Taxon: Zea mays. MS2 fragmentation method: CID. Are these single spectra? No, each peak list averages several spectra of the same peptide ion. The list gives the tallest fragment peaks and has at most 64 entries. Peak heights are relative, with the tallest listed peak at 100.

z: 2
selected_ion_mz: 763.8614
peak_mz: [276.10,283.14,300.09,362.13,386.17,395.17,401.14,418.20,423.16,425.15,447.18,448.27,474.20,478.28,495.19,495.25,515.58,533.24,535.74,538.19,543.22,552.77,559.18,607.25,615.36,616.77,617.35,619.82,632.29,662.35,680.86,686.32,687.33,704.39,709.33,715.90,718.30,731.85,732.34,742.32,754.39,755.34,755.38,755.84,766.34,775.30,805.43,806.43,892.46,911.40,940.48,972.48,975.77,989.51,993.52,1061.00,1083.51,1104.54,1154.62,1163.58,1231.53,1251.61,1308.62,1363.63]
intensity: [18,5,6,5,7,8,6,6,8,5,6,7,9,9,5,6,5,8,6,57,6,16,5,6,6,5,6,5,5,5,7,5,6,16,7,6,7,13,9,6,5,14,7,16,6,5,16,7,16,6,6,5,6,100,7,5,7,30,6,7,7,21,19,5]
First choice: M(+15.99)AGFDPSTSSLEIR [99%]
Mods: oxidation on M1 | Matched intensity: 62% | Backbone bonds with an ion: 8 of 13
Marked peaks:
| m/z | ion |
|---|---|
| 617.35 | y5 |
| 704.39 | y6 |
| 805.43 | y7 |
| 892.46 | y8 |
| 989.51 | y9 |
| 495.25 | y9++ |
| 1104.54 | y10 |
| 552.77 | y10++ |
| 1251.61 | y11 |
| 1308.62 | y12 |
| 276.10 | b3 |
| 423.16 | b4 |
| 538.19 | b5 |
| 972.48 | y9-NH3 |
| 474.20 | b5-CH4SO |
| 395.17 | a4 |
| 731.85 | parent-CH4SO++ |
| 755.34 | parent-NH3++ |
| 447.18 | int. FDPS |
| 732.34 | parent-CH4SO++ isotope |
| 755.84 | parent-NH3++ isotope |
| 806.43 | y7 isotope |